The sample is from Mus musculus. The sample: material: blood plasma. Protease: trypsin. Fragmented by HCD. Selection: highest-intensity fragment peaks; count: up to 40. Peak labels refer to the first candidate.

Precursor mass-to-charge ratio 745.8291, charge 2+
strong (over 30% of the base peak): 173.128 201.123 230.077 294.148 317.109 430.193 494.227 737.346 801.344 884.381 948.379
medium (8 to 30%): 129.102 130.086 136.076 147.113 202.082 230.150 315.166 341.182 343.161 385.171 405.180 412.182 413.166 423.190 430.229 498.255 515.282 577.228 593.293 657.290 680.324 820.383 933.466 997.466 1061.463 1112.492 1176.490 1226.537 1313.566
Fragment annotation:
y1 +K	147.113
y2 +M[Oxidation]	294.148
y3 +E	423.190
y4 +A	494.227
y5 +Y	657.290
y7 +GS	801.344
y8 +M[Oxidation]	948.379
y9 +L	1061.463
y10 +D	1176.490
b2 +LS	201.123
b3 +N	315.166
b4 +D	430.193
y1-H2O	129.102
y1-NH3	130.086
y2-CH4SO	230.150
y3-H2O	405.180
y4-CH4SO	430.229
y5-CH4SO	593.293
y6-CH4SO	680.324
y7-CH4SO	737.346
y8-CH4SO	884.381
y9-CH4SO	997.466
y10-CH4SO	1112.492
y11-CH4SO	1226.537
y12-CH4SO	1313.566
b4-H2O	412.182
b4-NH3	413.166
a2	173.128
int. SN	202.082
int. ND	230.077
int. SND	317.109
int. NDL	343.161
Imm-Y	136.076
What it could be:
  LSNDLM[Oxidation]GSYAEM[Oxidation]K (0.99)
Modified residues: oxidation on M6 and oxidation on M12; Chemical formula: C61H99N15O24S2; Calculated mass: 1489.6429 Da; Error: +0.5 ppm; Matched intensity: 91%; Bonds covered: 10 of 12; Protein: Apolipoprotein B-100 (Apob, E9Q414); Location: 1738-1750; Organism: Mus musculus; Neutral mass: 1489.644 Da; Stretches of unproven order: L1-S2, G7-S8